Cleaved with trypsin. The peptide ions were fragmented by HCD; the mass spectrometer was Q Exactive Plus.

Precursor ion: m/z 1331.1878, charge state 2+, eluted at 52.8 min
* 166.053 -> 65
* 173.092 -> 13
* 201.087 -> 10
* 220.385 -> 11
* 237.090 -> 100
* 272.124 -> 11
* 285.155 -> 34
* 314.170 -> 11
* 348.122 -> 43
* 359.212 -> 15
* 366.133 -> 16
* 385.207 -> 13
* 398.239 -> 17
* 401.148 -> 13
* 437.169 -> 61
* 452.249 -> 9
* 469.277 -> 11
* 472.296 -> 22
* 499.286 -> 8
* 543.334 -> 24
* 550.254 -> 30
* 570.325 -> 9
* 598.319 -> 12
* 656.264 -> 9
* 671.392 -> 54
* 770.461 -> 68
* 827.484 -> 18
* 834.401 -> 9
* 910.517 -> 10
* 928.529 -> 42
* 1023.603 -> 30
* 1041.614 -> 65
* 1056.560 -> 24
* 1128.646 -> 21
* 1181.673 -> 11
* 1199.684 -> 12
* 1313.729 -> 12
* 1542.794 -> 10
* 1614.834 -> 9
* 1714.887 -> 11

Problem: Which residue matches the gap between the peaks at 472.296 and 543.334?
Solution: A difference of 71.038 is observed; it matches alanine (A), residue mass 71.037.

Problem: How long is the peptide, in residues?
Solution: Residue count: 24.

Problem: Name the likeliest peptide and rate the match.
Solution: (+229.16)-EIAQVGTISANNDATIGNIIAEAM(+15.99) [99%]

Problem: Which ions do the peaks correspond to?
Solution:
mz,ion
166.053,y1
173.092,y2-CH4SO
201.087,internal-AE
237.090,y2
272.124,internal-AEA
285.155,internal-QVG
314.170,internal-IAE
348.122,y3-H2O
359.212,b1
366.133,y3
385.207,internal-IAEA
398.239,internal-IGNI
437.169,y4
472.296,b2
543.334,b3
550.254,y5
671.392,b4
770.461,b5
827.484,b6
834.401,y8
910.517,b7-H2O
928.529,b7
1023.603,b8-H2O
1041.614,b8
1128.646,b9
1181.673,b10-H2O
1199.684,b10
1313.729,b11
1542.794,b13
1714.887,b15